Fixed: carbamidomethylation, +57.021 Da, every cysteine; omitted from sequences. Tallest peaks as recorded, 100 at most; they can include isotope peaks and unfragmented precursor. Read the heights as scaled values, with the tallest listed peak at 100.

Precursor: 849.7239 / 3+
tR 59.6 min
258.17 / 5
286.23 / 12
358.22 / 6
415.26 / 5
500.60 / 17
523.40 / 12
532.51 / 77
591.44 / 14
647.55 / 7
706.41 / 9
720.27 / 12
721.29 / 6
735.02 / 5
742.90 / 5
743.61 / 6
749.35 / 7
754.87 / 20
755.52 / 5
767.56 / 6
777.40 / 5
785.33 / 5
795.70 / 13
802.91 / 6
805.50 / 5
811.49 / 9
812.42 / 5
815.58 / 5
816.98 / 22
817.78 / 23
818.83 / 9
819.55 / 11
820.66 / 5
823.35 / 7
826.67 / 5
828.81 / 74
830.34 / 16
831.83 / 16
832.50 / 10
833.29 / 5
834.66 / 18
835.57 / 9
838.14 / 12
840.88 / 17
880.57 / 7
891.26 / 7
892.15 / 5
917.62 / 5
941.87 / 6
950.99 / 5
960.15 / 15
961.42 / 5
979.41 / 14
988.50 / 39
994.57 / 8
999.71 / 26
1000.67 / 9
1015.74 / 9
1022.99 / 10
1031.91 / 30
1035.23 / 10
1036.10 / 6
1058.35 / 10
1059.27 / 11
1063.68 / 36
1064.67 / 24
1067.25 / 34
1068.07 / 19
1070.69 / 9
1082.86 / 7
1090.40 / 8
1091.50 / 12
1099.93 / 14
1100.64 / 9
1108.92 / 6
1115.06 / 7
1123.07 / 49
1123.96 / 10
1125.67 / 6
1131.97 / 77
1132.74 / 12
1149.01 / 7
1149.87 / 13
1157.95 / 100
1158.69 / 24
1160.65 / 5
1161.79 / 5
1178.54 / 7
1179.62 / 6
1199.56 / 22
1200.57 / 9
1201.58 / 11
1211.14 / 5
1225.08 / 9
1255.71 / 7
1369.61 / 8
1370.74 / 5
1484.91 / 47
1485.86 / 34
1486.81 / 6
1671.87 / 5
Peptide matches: {"VWEASGHLNNFNDPM[Oxidation]IDNKDSK": "very strong"}
Formula: C109H163N31O38S
Precursor mass error: +0.1 ppm
Matched intensity: 46%
Source protein: Glycine--tRNA ligase (glyQS, A6QHA8)
Measured neutral mass: 2546.150 Da
Order not fixed by the main ion series: S5-L8, P14-M15, N18-K19, S21-K22
Peak assignments:
mz,ion
1157.95,b(20) 2+
532.51,y(9) 2+
1131.97,y(20) 2+
1484.91,b(13)
1063.68,y(9)
1485.86,b(13) isotope
1067.25,y(19) 2+
1031.91,y(18) 2+
1064.67,y(9) isotope
816.98,y(21) 3+
754.87,y(20) 3+
834.66,y(14) 2+
1099.93,b(19) 2+
591.44,y(5)
286.23,b(2)
720.27,y(12) 2+
819.55,y(7)
706.41,y(6)
994.57,b(9)
1369.61,b(12)
880.57,b(8)
1178.54,y(10)
749.35,b(7)-H2O
1255.71,b(11)
1179.62,y(10) isotope
777.40,y(13) 2+
820.66,y(7) isotope
1370.74,b(12) isotope
742.90,b(13) 2+
258.17,a(2)
415.26,b(3)
1160.65,y(10)-H2O

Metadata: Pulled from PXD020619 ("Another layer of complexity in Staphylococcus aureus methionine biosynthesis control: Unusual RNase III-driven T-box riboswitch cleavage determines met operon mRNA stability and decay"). The biological material was derived from Staphylococcus aureus subsp. aureus str. Newman. Sample conditions: strain: Newman; material: cells; medium: chemically defined medium without methionine; treatment: methionine addition after methionine deprivation; dose: 10 mM methionine; time: 60 min after methionine addition; method: Orbitrap Elite, label-free. The sample was digested using trypsin. The fragmentation method was CID. Fragment m/z values are accurate only to about 0.5.